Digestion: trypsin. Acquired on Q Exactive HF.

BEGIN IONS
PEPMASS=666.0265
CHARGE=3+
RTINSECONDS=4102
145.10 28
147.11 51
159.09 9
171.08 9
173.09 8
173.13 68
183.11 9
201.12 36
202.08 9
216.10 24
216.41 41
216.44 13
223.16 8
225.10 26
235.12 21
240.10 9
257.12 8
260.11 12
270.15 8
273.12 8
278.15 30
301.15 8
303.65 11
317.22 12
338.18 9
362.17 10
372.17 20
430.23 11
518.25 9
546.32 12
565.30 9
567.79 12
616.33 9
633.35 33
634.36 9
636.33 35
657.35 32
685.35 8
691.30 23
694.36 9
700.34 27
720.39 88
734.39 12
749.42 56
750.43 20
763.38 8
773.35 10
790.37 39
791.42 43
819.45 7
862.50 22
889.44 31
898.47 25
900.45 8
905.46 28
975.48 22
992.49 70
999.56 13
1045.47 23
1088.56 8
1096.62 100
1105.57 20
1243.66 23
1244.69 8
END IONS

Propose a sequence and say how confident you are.
VTSQISHFPHIIASSLMK - 0.99

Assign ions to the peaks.
y1	147.11
y2	278.15
y5	565.30
y6	636.33
y7	749.42
y8	862.50
y9	999.56
y10	1096.62
y13(2+)	734.39
y16(2+)	898.47
b2	201.12
b6	616.33
b8	900.45
b10(2+)	567.79
b2-18	183.11
b3-18	270.15
a2	173.13
internal ISH	338.18
internal SHF	372.17
internal TSQI	430.23
Probably co-isolated: TAQQFDVVISNASSTQGIK [z=3] - b2 173.09, b3 301.15, y3 317.22, y5 546.32, b6 691.30, y7 720.39, b7 790.37, y8 791.42, b8 889.44, y9 905.46, y10 992.49